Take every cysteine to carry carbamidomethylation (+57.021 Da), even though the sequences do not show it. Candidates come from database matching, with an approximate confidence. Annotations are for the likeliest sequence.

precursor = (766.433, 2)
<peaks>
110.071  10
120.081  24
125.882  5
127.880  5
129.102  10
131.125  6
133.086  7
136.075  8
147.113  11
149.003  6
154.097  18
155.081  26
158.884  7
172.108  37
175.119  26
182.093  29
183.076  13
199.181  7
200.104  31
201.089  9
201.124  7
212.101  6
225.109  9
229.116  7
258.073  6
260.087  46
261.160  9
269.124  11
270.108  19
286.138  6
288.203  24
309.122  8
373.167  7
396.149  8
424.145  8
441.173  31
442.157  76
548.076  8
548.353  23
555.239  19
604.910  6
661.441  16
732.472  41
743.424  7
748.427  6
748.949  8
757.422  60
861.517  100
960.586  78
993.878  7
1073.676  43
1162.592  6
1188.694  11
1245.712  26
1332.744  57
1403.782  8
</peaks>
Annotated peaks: 175.119 = y1+ +R, 288.203 = y2+ +L, 548.353 = y4+ +FL, 661.441 = y5+ +I, 732.472 = y6+ +A, 861.517 = y7+ +E, 960.586 = y8+ +V, 1073.676 = y9+ +L, 1188.694 = y10+ +D, 1245.712 = y11+ +G, 1332.744 = y12+ +S, 1403.782 = y13+ +A, 200.104 = b2+ +QA, 182.093 = b2-H2O+, 183.076 = b2-NH3+, 269.124 = b3-H2O+, 270.108 = b3-NH3+, 441.173 = b5-H2O+, 442.157 = b5-NH3+, 555.239 = b6-NH3+, 172.108 = a2+, 757.422 = parent-H2O++, 201.124 = internal-DL-CO, 229.116 = internal-DL, 260.087 = internal-SGD, 261.160 = internal-IF, 286.138 = internal-GDL, 120.081 = imm(F)
Candidate sequences:
#1 QASGDLVEAIFLLR (0.90)
Elemental formula: C69H114N18O21 | Backbone bonds with an ion: 12 of 13 | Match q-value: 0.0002 | Precursor neutral mass: 1530.851 Da | Order not shown by the fragments: F11-L12

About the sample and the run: Digest: trypsin. These are HCD spectra acquired on Q Exactive.